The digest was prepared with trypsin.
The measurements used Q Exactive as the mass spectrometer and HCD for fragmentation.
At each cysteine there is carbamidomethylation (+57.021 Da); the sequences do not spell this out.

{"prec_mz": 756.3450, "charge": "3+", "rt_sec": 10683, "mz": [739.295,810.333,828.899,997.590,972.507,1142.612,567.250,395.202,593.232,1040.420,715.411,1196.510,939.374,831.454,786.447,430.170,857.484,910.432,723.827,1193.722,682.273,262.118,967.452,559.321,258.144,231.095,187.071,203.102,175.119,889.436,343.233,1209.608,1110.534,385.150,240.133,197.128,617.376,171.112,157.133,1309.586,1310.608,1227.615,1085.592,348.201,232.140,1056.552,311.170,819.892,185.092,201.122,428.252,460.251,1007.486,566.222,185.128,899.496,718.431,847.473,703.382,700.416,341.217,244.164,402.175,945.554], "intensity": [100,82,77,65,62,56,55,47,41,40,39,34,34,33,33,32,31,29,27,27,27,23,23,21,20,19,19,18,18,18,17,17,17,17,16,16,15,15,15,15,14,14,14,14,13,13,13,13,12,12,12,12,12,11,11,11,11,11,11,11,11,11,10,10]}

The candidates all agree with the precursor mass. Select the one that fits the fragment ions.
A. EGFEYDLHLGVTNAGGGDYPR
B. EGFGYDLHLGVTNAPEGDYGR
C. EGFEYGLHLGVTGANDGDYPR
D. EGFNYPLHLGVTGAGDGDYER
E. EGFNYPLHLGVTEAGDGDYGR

Choice E, EGFNYPLHLGVTEAGDGDYGR. Matching b and y ions: 3 for A, 6 for B, 3 for C, 11 for D and 17 for E.

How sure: highly likely, 90%
Labelled peaks: 739.295 is y7; 810.333 is y8; 828.899 is y16++; 567.250 is y5; 395.202 is y3; 593.232 is b5-H2O; 1040.420 is y10; 1196.510 is y12; 939.374 is y9; 430.170 is b4-H2O; 910.432 is y17++; 723.827 is y14++; 682.273 is y6; 262.118 is internal FN; 967.452 is y18++; 258.144 is internal GVT; 231.095 is internal TE; 187.071 is b2; 203.102 is internal TE-CO; 175.119 is y1; 1209.608 is b11-H2O; 1110.534 is b10-H2O; 240.133 is internal GVT-H2O; 617.376 is internal PLHLGV; 171.112 is internal LG; 1309.586 is y13; 1227.615 is b11; 348.201 is internal PLH; 232.140 is y2; 819.892 is y16-H2O++; 201.122 is internal VT